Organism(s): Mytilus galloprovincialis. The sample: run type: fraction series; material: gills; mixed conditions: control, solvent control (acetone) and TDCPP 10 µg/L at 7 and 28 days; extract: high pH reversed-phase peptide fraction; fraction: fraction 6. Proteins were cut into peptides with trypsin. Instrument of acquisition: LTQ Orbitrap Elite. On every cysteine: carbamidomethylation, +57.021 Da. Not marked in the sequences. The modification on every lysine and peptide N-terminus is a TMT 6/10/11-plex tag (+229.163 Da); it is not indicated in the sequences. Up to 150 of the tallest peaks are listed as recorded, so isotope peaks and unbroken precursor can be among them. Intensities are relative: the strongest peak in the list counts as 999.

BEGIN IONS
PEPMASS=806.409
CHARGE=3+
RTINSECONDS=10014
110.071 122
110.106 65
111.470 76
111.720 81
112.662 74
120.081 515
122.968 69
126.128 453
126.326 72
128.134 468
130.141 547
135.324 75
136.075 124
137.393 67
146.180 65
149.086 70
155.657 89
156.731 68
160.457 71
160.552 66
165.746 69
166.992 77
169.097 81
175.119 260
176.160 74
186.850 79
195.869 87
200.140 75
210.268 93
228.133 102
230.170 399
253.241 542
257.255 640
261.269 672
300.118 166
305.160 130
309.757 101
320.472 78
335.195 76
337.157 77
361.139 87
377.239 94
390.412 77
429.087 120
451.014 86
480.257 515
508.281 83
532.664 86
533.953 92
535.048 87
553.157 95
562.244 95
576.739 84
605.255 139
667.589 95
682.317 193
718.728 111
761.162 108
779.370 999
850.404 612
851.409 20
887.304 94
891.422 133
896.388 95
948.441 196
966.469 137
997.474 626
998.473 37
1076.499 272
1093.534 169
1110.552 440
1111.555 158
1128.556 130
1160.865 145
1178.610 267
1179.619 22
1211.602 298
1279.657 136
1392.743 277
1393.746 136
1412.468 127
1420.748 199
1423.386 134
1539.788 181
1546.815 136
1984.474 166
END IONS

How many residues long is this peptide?
Number of residues: 19.

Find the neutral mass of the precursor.
The expression (m/z − 1.00728) × 3 evaluates to 2416.205 Da.

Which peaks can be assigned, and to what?
175.119 y1 +R
480.257 y4 +SAF
682.317 y6 +SD
779.370 y7 +P
850.404 y8 +A
997.474 y9 +F
1110.552 y10 +L
1211.602 y11 +T
508.281 b2 +MF
1093.534 b7
1420.748 b10 +LTL
305.160 y2-NH3
891.422 b5-NH3
948.441 b6-NH3
1076.499 b7-NH3
1392.743 a10
169.097 internal AP
300.118 internal PSD
605.255 internal PSDSAF
120.081 F immonium
230.170 intact tag
126.128 reporter ion
128.134 reporter ion
130.141 reporter ion
851.409 y8 iso1
998.473 y9 iso1
1111.555 y10 iso1
1393.746 a10 iso1

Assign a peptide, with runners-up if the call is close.
MFRDEGQLTLFAPSDSAFR
Probability: 99%

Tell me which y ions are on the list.
y1, y4, y6, y7, y8, y9, y10 and y11.